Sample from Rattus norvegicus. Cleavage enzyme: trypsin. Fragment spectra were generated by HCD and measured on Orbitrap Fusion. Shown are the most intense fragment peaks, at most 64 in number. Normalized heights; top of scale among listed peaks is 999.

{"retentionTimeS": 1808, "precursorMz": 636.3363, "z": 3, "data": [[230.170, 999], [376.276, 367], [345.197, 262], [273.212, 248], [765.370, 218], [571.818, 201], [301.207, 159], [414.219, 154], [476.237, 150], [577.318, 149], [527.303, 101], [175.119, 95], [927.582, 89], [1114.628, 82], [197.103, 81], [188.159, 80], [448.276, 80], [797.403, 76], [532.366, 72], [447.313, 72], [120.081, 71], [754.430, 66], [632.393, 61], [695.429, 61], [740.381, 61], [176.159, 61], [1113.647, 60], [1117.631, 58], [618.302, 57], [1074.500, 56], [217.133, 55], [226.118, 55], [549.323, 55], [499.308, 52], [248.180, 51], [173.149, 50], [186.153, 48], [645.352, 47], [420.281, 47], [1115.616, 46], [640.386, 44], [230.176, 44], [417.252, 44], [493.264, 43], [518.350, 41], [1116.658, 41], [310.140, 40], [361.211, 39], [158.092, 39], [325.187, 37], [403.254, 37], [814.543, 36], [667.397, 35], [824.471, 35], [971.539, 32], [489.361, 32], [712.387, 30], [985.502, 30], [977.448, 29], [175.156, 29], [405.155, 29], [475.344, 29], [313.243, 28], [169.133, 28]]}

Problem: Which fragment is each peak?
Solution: 230.17 (cleaved tag), 765.37 (y6+), 571.82 (b6++), 476.24 (b2+), 175.12 (y1+), 120.08 (imm(F)), 618.30 (y5+), 1074.50 (y9+), 645.35 (b7++), 417.25 (b3++), 361.21 (b1+), 158.09 (y1-NH3+), 977.45 (y8+), 405.16 (y3-NH3+)

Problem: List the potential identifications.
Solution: (+229.16)-MDK(+229.16)PPDFPVSC(+57.02)R - 99%

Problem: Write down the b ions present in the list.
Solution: b1, b2, b3, b6 and b7.